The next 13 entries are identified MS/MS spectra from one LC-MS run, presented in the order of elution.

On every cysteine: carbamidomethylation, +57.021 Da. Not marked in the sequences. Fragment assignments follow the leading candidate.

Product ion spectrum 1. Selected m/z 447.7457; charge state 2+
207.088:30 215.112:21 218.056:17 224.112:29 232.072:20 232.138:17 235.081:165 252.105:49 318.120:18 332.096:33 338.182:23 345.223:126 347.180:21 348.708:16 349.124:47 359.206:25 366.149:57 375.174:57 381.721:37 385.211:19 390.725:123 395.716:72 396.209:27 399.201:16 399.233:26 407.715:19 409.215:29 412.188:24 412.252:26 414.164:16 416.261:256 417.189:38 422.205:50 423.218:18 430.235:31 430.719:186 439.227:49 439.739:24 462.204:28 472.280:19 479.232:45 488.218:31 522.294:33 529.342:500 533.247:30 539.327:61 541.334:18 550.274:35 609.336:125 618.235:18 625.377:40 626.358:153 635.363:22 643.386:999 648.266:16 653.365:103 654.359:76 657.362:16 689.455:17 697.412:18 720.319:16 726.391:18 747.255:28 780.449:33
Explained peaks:
* 232.138 = y2
* 345.223 = y3
* 416.261 = y4
* 529.342 = y5
* 643.386 = y6
* 780.449 = y7
* 390.725 = y7++
* 252.105 = b2
* 366.149 = b3
* 479.232 = b4
* 550.274 = b5
* 215.112 = y2-NH3
* 399.233 = y4-NH3
* 626.358 = y6-NH3
* 235.081 = b2-NH3
* 349.124 = b3-NH3
* 462.204 = b4-NH3
* 533.247 = b5-NH3
* 224.112 = a2
* 439.227 = p-NH3++
* 412.252 = NLAL internal
Peptide: NHNLALGR
Probability: 99%
Monoisotopic mass: 893.4831 Da
From protein: DNA repair protein RAD50 (RAD50, Q92878)
Measured neutral mass: 893.477 Da

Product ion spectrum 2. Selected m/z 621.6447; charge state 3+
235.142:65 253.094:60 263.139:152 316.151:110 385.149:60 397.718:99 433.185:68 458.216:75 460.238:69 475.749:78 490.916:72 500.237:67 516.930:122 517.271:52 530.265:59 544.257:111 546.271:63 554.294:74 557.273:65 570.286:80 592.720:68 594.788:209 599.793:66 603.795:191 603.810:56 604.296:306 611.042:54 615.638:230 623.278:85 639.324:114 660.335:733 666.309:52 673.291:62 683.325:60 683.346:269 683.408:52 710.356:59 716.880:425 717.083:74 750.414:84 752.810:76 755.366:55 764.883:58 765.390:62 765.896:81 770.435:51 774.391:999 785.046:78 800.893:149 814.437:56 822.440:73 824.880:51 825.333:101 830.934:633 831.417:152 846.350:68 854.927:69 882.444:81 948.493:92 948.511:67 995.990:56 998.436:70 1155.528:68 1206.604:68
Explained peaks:
* 683.346 = y5
* 948.493 = y7
* 1206.604 = y9
* 603.795 = y9++
* 660.335 = y10++
* 716.880 = y11++
* 774.391 = y12++
* 830.934 = y13++
* 554.294 = y13+++
* 316.151 = b3
* 544.257 = b5
* 666.309 = y5-NH3
* 397.718 = y6-NH3++
* 530.265 = y8-H2O++
* 594.788 = y9-H2O++
* 765.390 = y12-H2O++
* 639.324 = b6-H2O
* 615.638 = p-H2O+++
* 765.896 = y12-H2O++ M+1
Peptide: SDIDLLEEHKHEIER
Probability: 99%
Monoisotopic mass: 1861.9170 Da
From protein: Disheveled-associated activator of morphogenesis 2 (DAAM2, Q86T65)
Measured neutral mass: 1861.912 Da

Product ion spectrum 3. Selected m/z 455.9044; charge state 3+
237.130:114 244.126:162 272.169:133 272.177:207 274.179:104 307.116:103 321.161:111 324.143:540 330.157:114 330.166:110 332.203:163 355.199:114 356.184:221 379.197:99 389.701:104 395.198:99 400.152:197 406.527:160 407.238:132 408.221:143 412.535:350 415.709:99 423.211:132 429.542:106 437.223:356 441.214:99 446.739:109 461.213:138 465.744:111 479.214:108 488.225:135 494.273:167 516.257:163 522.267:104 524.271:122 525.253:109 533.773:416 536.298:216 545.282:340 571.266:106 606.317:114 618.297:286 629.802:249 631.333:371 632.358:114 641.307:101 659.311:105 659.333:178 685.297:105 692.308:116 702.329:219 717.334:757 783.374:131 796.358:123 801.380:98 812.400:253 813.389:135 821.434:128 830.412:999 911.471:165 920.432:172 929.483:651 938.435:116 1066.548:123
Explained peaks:
* 408.221 = y3
* 545.282 = y4
* 717.334 = y6
* 830.412 = y7
* 415.709 = y7++
* 929.483 = y8
* 1066.548 = y9
* 533.773 = y9++
* 356.184 = y9+++
* 437.223 = b3
* 536.298 = b4
* 821.434 = b7
* 244.126 = y2-NH3
* 812.400 = y7-H2O
* 813.389 = y7-NH3
* 911.471 = y8-H2O
* 525.253 = y9-NH3++
* 618.297 = y10-NH3++
* 272.177 = a2
* 324.143 = WH internal
* 407.238 = HVIG internal
* 423.211 = WHV internal
Peptide: IWHVIGDHFNK
Probability: 99%
Monoisotopic mass: 1364.6990 Da
From protein: Brefeldin A-inhibited guanine nucleotide-exchange protein 2 (ARFGEF2, Q9Y6D5)
Measured neutral mass: 1364.691 Da

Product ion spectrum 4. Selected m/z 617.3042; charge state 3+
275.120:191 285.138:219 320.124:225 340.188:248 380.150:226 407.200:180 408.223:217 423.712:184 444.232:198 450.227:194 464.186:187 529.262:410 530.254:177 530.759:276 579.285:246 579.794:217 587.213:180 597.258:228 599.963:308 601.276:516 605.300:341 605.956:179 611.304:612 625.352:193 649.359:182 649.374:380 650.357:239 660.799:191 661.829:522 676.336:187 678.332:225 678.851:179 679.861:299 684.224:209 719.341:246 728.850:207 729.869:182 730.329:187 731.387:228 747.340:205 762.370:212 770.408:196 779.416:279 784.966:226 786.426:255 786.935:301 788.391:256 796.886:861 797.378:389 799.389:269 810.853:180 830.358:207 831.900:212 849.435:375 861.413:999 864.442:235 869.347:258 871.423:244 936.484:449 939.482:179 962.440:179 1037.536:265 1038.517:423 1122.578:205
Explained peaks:
* 649.374 = y5
* 849.435 = y7
* 936.484 = y8
* 1037.536 = y9
* 796.886 = y14++
* 861.413 = y15++
* 529.262 = b5
* 676.336 = b6
* 407.200 = b7++
* 601.276 = b11++
* 579.285 = y10-NH3++
* 730.329 = b13-H2O++
* 611.304 = p-H2O+++
Peptide: KEGVDFHTSAEFEVVR
Probability: 99%
Monoisotopic mass: 1848.9006 Da
From protein: Beta-centractin (ACTR1B, P42025)
Measured neutral mass: 1848.891 Da

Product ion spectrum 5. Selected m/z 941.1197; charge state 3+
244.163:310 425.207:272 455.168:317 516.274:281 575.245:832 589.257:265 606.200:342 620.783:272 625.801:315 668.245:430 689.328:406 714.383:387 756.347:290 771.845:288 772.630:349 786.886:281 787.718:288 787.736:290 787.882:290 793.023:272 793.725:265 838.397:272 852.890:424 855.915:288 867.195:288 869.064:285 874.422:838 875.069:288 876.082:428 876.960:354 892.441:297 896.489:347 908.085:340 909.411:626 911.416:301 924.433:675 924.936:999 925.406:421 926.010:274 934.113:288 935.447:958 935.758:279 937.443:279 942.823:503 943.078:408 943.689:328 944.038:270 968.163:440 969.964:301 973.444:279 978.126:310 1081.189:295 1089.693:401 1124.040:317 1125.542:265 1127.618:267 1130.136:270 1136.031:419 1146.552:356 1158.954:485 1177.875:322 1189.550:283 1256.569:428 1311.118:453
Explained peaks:
* 714.383 = y5
* 786.886 = y12++
* 1124.040 = y18++
* 1311.118 = y21++
* 575.245 = b5
* 1136.031 = b19++
* 1256.569 = b21++
* 935.447 = p-NH3+++
Peptide: VTMDQLSTVHHEMGHIQYYLQYK
Probability: 90%
Monoisotopic mass: 2820.3364 Da
From protein: Angiotensin-converting enzyme (ACE, P12821)
Measured neutral mass: 2820.337 Da

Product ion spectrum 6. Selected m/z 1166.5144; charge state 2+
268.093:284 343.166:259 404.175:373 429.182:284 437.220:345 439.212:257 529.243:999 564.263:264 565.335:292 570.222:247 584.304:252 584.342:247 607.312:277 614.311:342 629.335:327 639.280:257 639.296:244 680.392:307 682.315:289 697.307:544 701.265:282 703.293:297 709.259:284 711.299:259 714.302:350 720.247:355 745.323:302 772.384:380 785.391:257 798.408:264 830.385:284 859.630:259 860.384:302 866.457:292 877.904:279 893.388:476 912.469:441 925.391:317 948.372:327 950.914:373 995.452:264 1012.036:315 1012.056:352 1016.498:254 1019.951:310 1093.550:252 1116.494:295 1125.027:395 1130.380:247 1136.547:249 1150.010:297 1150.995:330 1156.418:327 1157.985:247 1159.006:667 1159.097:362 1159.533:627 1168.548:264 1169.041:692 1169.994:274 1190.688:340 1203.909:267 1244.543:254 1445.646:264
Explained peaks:
* 439.212 = y3
* 639.296 = y5
* 1244.543 = y10
* 893.388 = y15++
* 860.384 = b8
* 529.243 = b5-H2O
* 714.302 = b7-NH3
* 1157.985 = p-NH3++
Peptide: MTLSNPSELDELM(+15.99)SEEAYEK
Probability: 90%
Monoisotopic mass: 2331.0134 Da
From protein: Glycine cleavage system H protein, mitochondrial (GCSH, P23434)
Measured neutral mass: 2331.014 Da

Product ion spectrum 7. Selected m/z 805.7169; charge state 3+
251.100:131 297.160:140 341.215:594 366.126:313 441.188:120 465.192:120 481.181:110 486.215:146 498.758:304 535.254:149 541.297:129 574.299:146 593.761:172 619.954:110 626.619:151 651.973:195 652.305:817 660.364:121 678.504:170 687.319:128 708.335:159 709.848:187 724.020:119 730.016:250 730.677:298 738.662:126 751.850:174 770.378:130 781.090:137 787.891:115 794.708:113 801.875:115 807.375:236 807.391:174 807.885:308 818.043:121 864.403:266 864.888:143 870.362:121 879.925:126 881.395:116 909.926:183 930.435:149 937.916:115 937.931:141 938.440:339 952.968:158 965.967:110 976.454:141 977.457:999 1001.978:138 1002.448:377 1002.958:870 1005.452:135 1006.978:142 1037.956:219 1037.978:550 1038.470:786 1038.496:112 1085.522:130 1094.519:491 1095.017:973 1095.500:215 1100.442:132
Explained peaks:
* 574.299 = y4
* 535.254 = y8++
* 807.375 = y13++
* 864.403 = y14++
* 937.931 = y15++
* 1002.448 = y16++
* 1037.978 = y17++
* 1094.519 = y18++
* 730.016 = y18+++
* 341.215 = b3
* 541.297 = b5
* 1085.522 = y18-H2O++
* 1002.958 = y16++ M+1
* 1095.017 = y18++ M+1
Peptide: NLLAEFNLGCDVHQTEHVYR
Probability: 90%
Monoisotopic mass: 2414.1437 Da
From protein: Ectonucleoside triphosphate diphosphohydrolase 4 (ENTPD4, Q9Y227)
Measured neutral mass: 2414.129 Da

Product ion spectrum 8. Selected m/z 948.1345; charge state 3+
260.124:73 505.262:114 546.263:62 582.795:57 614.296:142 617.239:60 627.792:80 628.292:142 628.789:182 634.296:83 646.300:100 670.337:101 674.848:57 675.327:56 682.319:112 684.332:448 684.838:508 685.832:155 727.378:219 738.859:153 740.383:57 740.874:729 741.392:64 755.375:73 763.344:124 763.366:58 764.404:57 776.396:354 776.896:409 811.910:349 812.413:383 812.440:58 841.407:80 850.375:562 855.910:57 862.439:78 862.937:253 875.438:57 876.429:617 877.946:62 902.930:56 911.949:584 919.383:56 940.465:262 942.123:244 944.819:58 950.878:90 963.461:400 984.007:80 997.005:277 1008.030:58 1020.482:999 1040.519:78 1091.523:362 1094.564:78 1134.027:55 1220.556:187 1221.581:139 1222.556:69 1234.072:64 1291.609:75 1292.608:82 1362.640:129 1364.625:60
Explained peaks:
* 505.262 = y4
* 634.296 = y5
* 763.344 = y6
* 850.375 = y7
* 963.461 = y8
* 1020.482 = y9
* 1091.523 = y10
* 546.263 = y10++
* 1220.556 = y11
* 1291.609 = y12
* 646.300 = y12++
* 1362.640 = y13
* 1094.564 = b10
* 627.792 = b11++
* 684.332 = b12++
* 740.874 = b13++
* 776.396 = b14++
* 811.910 = b15++
* 876.429 = b16++
* 911.949 = b17++
* 940.465 = b18++
* 997.005 = b19++
* 1040.519 = b20++
* 1234.072 = b23++
* 675.327 = b12-H2O++
* 942.123 = p-H2O+++
* 684.838 = b12++ M+1
* 776.896 = b14++ M+1
* 812.413 = b15++ M+1
* 1292.608 = y12 M+1
Peptide: VDKHPDSTTLCLIAAEAGLSEEETQK
Probability: 99%
Monoisotopic mass: 2841.3702 Da
From protein: Homeodomain-only protein (HOPX, Q9BPY8)
Measured neutral mass: 2841.382 Da

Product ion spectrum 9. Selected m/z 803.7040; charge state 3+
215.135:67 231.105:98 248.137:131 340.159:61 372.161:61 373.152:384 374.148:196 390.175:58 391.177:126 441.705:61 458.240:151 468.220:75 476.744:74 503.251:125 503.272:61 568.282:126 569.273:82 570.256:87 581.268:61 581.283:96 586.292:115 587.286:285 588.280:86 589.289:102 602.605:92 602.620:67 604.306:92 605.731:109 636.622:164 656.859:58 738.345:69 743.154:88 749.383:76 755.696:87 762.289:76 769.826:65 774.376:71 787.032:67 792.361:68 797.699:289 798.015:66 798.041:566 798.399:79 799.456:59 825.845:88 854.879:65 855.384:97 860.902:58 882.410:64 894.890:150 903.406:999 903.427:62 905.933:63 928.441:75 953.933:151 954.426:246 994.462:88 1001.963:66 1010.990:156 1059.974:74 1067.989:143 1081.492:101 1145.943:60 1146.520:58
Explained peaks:
* 581.283 = y4
* 1081.492 = y8
* 854.879 = y13++
* 903.406 = y14++
* 953.933 = y15++
* 390.175 = b3
* 503.251 = b4
* 604.306 = b5
* 798.399 = b7
* 894.890 = y14-NH3++
* 1001.963 = y16-NH3++
* 372.161 = b3-H2O
* 373.152 = b3-NH3
* 586.292 = b5-H2O
* 587.286 = b5-NH3
* 248.137 = a2
* 797.699 = p-H2O+++
* 798.041 = p-NH3+++
* 855.384 = y13++ M+1
* 954.426 = y15++ M+1
Peptide: QFNLTPPICEQAEYHMFQR
Probability: 90%
Monoisotopic mass: 2408.1042 Da
From protein: Voltage-gated potassium channel subunit beta-2 (KCNAB2, Q13303)
Measured neutral mass: 2408.090 Da

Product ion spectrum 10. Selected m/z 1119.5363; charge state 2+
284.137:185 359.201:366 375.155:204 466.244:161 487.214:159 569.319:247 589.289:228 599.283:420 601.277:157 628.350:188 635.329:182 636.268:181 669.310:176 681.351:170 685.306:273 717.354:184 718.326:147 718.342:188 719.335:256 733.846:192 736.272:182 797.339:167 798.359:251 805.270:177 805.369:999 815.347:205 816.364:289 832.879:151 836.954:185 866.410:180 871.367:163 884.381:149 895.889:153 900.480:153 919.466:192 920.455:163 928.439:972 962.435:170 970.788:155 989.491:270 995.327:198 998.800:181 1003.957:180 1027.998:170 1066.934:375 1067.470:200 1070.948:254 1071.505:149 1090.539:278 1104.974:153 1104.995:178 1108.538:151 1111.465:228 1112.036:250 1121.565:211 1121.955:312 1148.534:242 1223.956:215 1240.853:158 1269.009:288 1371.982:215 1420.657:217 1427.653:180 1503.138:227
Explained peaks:
* 359.201 = y3
* 589.289 = y5
* 718.342 = y6
* 805.369 = y7
* 989.491 = y9
* 1090.539 = y10
* 599.283 = b5
* 815.347 = b7
* 928.439 = b8
* 1148.534 = b10
* 797.339 = b7-H2O
Peptide: SPWVESEIGYTALSETESPR
Probability: 90%
Monoisotopic mass: 2237.0488 Da
From protein: Sulfotransferase 2A1 (SULT2A1, Q06520)
Measured neutral mass: 2237.058 Da

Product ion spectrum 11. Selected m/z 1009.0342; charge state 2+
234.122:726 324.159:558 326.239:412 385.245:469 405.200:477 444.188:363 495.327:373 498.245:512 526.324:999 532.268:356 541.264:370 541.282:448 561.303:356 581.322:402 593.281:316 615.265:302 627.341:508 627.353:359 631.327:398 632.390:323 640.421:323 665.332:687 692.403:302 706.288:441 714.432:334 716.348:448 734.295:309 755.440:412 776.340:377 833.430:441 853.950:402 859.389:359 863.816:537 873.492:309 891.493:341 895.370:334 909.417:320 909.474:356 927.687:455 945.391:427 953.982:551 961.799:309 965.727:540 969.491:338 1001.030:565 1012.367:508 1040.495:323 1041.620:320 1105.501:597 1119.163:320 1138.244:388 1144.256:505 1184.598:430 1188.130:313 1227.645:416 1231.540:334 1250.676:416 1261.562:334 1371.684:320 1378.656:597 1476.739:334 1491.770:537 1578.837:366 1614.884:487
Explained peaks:
* 405.200 = y3
* 1378.656 = y11
* 1491.770 = y12
* 526.324 = b5
* 891.493 = b8
* 873.492 = b8-H2O
Peptide: AELVLLDHGLYQFLEEK
Probability: 90%
Monoisotopic mass: 2016.0568 Da
From protein: Uncharacterized aarF domain-containing protein kinase 5 (ADCK5, Q3MIX3)
Measured neutral mass: 2016.054 Da

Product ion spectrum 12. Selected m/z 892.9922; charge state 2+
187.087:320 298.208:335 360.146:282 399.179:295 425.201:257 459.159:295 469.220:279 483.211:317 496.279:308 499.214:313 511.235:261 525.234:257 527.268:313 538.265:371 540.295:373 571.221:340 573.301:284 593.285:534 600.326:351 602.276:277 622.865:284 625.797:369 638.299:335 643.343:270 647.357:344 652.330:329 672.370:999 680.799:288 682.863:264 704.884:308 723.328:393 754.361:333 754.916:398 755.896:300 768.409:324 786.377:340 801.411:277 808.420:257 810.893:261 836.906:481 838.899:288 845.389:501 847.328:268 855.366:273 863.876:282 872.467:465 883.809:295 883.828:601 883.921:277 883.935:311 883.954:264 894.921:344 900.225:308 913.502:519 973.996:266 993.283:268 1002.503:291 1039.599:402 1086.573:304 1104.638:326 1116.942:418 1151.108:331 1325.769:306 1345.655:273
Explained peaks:
* 872.467 = y7
* 1325.769 = y11
* 573.301 = b5
* 672.370 = b6
* 913.502 = b8
Peptide: SPFQLVQIPCVIVER
Probability: 90%
Monoisotopic mass: 1783.9655 Da
From protein: Phosphatidylinositol 4-kinase type 2-beta (PI4K2B, Q8TCG2)
Measured neutral mass: 1783.970 Da

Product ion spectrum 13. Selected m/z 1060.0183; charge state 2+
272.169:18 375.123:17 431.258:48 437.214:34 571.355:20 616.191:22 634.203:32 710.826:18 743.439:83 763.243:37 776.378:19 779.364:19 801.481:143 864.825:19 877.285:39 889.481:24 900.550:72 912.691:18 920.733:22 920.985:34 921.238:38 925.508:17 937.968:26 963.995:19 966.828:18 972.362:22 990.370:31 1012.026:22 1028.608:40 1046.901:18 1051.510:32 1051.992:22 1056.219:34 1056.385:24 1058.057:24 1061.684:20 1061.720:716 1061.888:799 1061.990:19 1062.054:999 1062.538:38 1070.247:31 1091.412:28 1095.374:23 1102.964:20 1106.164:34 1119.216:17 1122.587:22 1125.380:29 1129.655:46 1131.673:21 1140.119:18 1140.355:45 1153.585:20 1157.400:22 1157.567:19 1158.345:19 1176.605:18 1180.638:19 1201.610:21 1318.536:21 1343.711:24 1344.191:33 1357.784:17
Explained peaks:
* 431.258 = y4
* 801.481 = y8
* 900.550 = y9
* 1028.608 = y10
* 1129.655 = y11
* 937.968 = y17++
* 634.203 = b5
* 763.243 = b6
* 877.285 = b7
* 990.370 = b8
* 1091.412 = b9
* 1318.536 = b11
* 616.191 = b5-H2O
* 972.362 = b8-H2O
Peptide: EDEMEENLTQVGSILGNLK
Probability: 90%
Monoisotopic mass: 2118.0151 Da
From protein: Synaptosomal-associated protein 23 (SNAP23, O00161)
Measured neutral mass: 2118.022 Da

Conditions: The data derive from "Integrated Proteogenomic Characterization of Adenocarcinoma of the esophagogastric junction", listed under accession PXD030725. Sample origin: Homo sapiens. Recorded for this sample: material: esophagogastric junction tissue. Peptides were generated by digestion with trypsin. For these measurements the instrument was autoflex.